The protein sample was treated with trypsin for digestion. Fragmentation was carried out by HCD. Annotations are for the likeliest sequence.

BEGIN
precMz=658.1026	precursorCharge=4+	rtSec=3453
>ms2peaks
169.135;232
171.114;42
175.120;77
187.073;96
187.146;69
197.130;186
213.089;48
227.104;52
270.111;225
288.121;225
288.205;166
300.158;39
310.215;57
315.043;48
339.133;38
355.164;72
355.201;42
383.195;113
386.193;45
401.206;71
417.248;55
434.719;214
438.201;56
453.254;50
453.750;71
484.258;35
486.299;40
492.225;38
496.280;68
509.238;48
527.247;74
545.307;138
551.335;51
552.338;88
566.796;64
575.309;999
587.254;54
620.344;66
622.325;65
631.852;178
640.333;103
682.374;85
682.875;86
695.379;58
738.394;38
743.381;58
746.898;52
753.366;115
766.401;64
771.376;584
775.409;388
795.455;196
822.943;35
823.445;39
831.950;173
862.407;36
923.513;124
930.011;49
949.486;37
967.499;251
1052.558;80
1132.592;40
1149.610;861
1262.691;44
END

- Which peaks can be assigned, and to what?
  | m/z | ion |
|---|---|
| 169.135 | PV-CO internal |
| 171.114 | VA internal |
| 175.120 | y1 |
| 187.073 | GE internal |
| 197.130 | PV internal |
| 213.089 | PD internal |
| 227.104 | PE internal |
| 270.111 | PDG internal |
| 288.121 | GET internal |
| 288.205 | y2 |
| 300.158 | LGE internal |
| 310.215 | LPV internal |
| 355.164 | PEQ internal |
| 401.206 | LGET internal |
| 417.248 | y3 |
| 453.254 | y7-H2O²⁺ |
| 453.750 | y7-NH3²⁺ |
| 492.225 | PEQH internal |
| 496.280 | PVLGE internal |
| 527.247 | PDGSVA internal |
| 545.307 | y4 |
| 566.796 | y9-NH3²⁺ |
| 575.309 | y9²⁺ |
| 587.254 | b6 |
| 620.344 | y16³⁺ |
| 631.852 | y10²⁺ |
| 682.374 | y11²⁺ |
| 682.875 | y11²⁺+i |
| 743.381 | a8 |
| 746.898 | y12²⁺ |
| 753.366 | b8-H2O |
| 766.401 | y13-H2O²⁺ |
| 771.376 | b8 |
| 775.409 | y13²⁺ |
| 795.455 | y6 |
| 822.943 | y14-H2O²⁺ |
| 823.445 | y14-NH3²⁺ |
| 831.950 | y14²⁺ |
| 923.513 | y7 |
| 930.011 | y16²⁺ |
| 949.486 | b10-H2O |
| 967.499 | b10 |
| 1052.558 | y8 |
| 1132.592 | y9-NH3 |
| 1149.610 | y9 |
| 1262.691 | y10 |

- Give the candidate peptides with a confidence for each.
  {"MPDGSVALPVLGETLPEQHLQELR": "almost certain"}

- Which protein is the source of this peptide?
  tRNA wybutosine-synthesizing protein 2 homolog (TRMT12, Q53H54), residues 52 to 75.

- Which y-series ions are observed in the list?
  y1, y2, y3, y4, y6, y7, y8, y9, y10, y11, y12, y13, y14 and y16.